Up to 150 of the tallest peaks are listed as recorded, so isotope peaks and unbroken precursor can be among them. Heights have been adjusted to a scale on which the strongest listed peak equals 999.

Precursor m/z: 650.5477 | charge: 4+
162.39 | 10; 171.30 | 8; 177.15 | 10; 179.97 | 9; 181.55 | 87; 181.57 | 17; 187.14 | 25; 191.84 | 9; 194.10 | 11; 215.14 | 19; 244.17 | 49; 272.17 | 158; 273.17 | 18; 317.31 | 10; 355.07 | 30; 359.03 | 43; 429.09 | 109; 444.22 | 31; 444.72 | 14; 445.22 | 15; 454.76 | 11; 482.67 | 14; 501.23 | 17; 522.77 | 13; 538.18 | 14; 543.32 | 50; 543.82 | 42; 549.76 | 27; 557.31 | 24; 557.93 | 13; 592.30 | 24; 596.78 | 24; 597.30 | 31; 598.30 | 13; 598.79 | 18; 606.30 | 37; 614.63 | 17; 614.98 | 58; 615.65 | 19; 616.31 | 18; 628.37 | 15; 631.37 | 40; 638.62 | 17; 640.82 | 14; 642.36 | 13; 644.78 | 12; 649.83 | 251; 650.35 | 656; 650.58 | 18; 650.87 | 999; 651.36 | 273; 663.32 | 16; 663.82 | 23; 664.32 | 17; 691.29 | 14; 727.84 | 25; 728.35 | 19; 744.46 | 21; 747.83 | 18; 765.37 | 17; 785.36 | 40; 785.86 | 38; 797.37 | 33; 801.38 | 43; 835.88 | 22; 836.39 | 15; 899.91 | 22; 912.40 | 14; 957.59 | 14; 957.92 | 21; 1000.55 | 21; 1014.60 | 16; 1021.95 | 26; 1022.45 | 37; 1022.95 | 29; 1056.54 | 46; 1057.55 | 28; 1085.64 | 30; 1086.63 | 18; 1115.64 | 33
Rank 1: KDAQM[+15.9949]VHSNALNEDTQDELGDPR
Assignment confidence: confident, 99%
Mods: oxidation on M5
Calculated mass: 2598.1616 Da
Precursor error: +0.0 ppm
Explained intensity: 18%
Bonds covered: 12 of 22
Taxon: Mus musculus
Measured neutral mass: 2598.162 Da
Interpreted peaks: 194.10 = y3++ | 272.17 = y2 | 273.17 = y2 M+1 | 444.22 = y4 | 445.22 = y4 M+1 | 549.76 = b10++ | 557.31 = y5 | 597.30 = b11-H2O++ | 606.30 = b11++ | 638.62 = b17+++ | 663.32 = b12++ | 663.82 = b12++ M+1 | 664.32 = b12++ M+2 | 727.84 = b13++ | 728.35 = b13++ M+1 | 785.36 = b14++ | 785.86 = b14++ M+1 | 801.38 = y7 | 835.88 = b15++ | 899.91 = b16++ | 912.40 = y8-NH3 | 1021.95 = b18++ | 1022.45 = b18++ M+1 | 1022.95 = b18++ M+2

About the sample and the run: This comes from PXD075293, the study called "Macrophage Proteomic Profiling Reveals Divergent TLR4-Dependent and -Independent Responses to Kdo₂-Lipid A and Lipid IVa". Sample origin: Mus musculus. Immortalized mouse bone-marrow-derived macrophages were stimulated with hexa-acylated Kdo2-lipid A or tetra-acylated lipid IVa extracellularly, by transfection, or by Pam3CSK4 priming followed by transfection (non-canonical inflammasome stimulation), and profiled by label-free proteomics. These runs are a pilot comparing acyloxyacyl hydrolase (AOAH) knockout and wild-type macrophages under double stimulation with Kdo2-lipid A. Conditions of this sample: strain: immortalized bone-marrow-derived macrophages (iBMDM); material: cells; genotype: wild type; treatment: Pam3CSK4 priming then transfected Kdo2-lipid A (double stimulation); time: 6 h priming then 24 h transfection. Proteins were digested with trypsin. The measurements used LTQ Orbitrap Elite as the mass spectrometer and HCD for fragmentation.